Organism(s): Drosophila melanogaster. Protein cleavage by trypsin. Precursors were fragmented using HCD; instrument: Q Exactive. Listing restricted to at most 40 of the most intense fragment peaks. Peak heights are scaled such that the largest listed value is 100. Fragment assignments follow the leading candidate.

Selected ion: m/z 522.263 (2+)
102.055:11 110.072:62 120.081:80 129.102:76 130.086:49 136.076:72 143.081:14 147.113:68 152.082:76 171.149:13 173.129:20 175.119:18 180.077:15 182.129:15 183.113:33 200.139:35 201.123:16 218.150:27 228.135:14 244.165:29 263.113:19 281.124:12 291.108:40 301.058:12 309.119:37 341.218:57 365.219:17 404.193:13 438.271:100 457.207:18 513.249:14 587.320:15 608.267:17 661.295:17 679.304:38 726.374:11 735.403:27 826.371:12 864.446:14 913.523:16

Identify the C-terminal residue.
Lysine, i.e. K.

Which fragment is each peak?
147.11 (y1); 218.15 (y2); 365.22 (y3); 735.40 (y7); 864.45 (y8); 180.08 (b1); 309.12 (b2); 608.27 (b5); 679.30 (b6); 826.37 (b7); 129.10 (y1-H2O); 130.09 (y1-NH3); 200.14 (y2-H2O); 201.12 (y2-NH3); 291.11 (b2-H2O); 404.19 (b3-H2O); 661.30 (b6-H2O); 152.08 (a1); 281.12 (a2); 102.06 (imm E); 110.07 (imm H); 120.08 (imm F)

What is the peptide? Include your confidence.
[+42.0106]-HEIEGAFAK
ID confidence: strong

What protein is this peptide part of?
RNA-binding protein 1 (Rbp1, Q02427), residues 25 to 33; number of other genes with the same peptide: 2.